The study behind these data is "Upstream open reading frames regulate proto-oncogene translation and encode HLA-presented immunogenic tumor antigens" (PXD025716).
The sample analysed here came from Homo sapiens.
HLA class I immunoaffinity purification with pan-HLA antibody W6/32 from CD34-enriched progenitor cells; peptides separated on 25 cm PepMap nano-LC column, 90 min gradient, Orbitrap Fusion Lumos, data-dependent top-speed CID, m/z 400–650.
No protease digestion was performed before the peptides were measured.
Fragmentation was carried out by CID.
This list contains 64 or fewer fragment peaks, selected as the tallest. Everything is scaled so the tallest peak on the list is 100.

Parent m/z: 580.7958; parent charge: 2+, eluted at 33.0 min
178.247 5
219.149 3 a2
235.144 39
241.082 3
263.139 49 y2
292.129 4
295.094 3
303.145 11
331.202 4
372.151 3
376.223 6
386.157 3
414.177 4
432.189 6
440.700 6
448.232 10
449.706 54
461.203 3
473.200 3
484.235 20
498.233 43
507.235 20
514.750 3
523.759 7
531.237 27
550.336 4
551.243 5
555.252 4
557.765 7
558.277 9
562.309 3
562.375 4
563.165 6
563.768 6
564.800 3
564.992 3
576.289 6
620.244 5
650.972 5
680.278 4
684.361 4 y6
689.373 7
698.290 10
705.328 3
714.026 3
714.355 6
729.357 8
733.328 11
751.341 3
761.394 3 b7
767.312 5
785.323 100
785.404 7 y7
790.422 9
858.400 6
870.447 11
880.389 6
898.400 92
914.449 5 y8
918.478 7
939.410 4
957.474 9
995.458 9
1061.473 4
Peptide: VFETGARHPF [fairly confident, 90%]
Elemental formula: C54H77N15O14
Intensity explained: 10%
Backbone bonds with an ion: 5 of 9
Protein: Isocitrate dehydrogenase [NAD] subunit beta, mitochondrial (IDH3B, O43837)
Organism: Homo sapiens
Order not shown by the fragments: V1-F2, G5-R7, P9-F10
Apparently also in the isolation window: VYISEHEHF [z=2] - y2 303.145, b3 376.223, y3 432.189, y5 698.290, b6 729.357, y6 785.323, b7 858.400, y7 898.400, b8 995.458, y8 1061.473